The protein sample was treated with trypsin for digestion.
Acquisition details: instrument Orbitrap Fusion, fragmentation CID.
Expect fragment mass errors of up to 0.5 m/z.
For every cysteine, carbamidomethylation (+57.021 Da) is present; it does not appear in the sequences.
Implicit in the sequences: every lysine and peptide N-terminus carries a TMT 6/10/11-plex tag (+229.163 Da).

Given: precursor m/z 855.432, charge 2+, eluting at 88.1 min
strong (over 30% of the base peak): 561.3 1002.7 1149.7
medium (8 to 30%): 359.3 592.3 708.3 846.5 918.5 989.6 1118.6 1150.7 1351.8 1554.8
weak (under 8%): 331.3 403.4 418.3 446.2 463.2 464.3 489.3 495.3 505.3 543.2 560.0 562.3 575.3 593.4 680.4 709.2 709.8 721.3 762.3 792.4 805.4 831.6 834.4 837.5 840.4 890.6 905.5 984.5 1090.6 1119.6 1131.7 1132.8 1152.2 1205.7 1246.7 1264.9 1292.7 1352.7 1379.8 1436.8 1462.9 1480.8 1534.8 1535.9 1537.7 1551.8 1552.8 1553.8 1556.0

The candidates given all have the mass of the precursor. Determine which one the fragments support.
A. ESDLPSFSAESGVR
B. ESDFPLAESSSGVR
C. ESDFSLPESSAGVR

The answer is B, ESDFPLAESSSGVR.

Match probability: 0.99
Assignments:
505.3 y(5)+
592.3 y(6)+
721.3 y(7)+
792.4 y(8)+
905.5 y(9)+
1002.7 y(10)+
1149.7 y(11)+
1351.8 y(13)+
359.3 b(1)+
446.2 b(2)+
561.3 b(3)+
708.3 b(4)+
805.4 b(5)+
918.5 b(6)+
989.6 b(7)+
1118.6 b(8)+
1205.7 b(9)+
1292.7 b(10)+
1379.8 b(11)+
1436.8 b(12)+
1535.9 b(13)+
1131.7 y(11)-H2O+
1246.7 y(12)-H2O+
543.2 b(3)-H2O+
680.4 a(4)+
890.6 a(6)+
846.5 precursor-H2O++
562.3 b(3)+ iso1
593.4 y(6)+ iso1
709.2 b(4)+ iso1
1119.6 b(8)+ iso1
1132.8 y(11)-H2O+ iso1
1150.7 y(11)+ iso1
1352.7 y(13)+ iso1